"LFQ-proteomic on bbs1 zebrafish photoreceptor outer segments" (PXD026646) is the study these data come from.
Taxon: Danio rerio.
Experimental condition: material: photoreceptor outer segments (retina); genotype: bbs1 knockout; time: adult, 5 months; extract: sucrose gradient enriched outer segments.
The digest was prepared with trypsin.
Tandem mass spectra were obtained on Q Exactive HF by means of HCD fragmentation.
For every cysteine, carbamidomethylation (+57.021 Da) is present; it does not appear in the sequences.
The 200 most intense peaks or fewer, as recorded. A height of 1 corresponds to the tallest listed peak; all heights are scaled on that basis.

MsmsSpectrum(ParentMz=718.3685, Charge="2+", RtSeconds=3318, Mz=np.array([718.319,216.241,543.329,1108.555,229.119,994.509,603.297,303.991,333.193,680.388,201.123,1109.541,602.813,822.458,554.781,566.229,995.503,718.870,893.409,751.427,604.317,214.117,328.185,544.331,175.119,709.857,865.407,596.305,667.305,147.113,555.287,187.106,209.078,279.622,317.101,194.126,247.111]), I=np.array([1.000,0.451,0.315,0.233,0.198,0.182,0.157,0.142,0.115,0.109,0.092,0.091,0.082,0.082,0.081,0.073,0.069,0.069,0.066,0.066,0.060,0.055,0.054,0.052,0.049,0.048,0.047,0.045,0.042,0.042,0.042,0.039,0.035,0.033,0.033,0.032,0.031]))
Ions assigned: 147.11 = y1; 333.19 = y2; 543.33 = y4; 680.39 = y5; 751.43 = y6; 822.46 = y7; 994.51 = y9; 1108.56 = y10; 554.78 = y10++; 604.32 = y11++; 229.12 = b2; 328.19 = b3; 893.41 = b9; 667.31 = b7-H2O; 201.12 = a2; 709.86 = p-NH3++; 214.12 = int(VN); 544.33 = y4 isotope; 555.29 = y10++ isotope
Ranking:
- IDVNGDAAHPLWK	very high
Modifications: none
Chemical formula: C65H98N18O19
Calculated mass: 1434.7256 Da
Cleavages seen: 9 of 12
From protein: Glutathione peroxidase (gpx4b, A0A8M1N743)
Position in protein: 127-139
Species: Danio rerio